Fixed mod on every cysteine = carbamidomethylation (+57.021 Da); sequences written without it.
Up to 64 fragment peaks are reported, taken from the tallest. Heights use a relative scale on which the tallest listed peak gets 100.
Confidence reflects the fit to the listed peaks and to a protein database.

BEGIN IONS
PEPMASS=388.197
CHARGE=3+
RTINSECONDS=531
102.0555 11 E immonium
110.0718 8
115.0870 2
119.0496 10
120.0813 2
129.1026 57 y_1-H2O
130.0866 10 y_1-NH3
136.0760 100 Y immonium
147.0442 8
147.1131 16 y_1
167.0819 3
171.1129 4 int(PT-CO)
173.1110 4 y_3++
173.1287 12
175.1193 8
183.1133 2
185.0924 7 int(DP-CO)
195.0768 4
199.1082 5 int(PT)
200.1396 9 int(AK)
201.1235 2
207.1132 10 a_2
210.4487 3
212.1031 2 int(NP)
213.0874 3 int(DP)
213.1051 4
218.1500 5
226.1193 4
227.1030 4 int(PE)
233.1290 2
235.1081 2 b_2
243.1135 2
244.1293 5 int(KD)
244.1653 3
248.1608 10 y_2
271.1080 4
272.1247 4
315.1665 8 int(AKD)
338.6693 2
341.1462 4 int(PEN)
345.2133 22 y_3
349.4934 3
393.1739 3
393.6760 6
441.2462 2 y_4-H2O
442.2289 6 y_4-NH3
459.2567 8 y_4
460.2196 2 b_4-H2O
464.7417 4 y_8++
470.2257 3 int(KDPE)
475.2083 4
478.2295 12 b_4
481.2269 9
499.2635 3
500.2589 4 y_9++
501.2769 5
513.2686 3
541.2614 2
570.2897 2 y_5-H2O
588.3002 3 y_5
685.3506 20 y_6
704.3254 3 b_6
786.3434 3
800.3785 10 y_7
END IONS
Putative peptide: YAKDPENPTK [0.99]
Chemical formula: C51H79N13O18
Bonds covered: 9 of 9
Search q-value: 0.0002
Protein match: Large ribosomal subunit protein uL22 (LOC116294631, A0A6P8HZM7)
Position in protein: 15-24
Measured neutral mass: 1161.569 Da

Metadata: Organism(s): Actinia fragacea. Recorded for this sample: extract: SDT buffer protein extract, trypsin digest. The digest was prepared with trypsin. Recorded with HCD fragmentation (instrument: Q Exactive HF).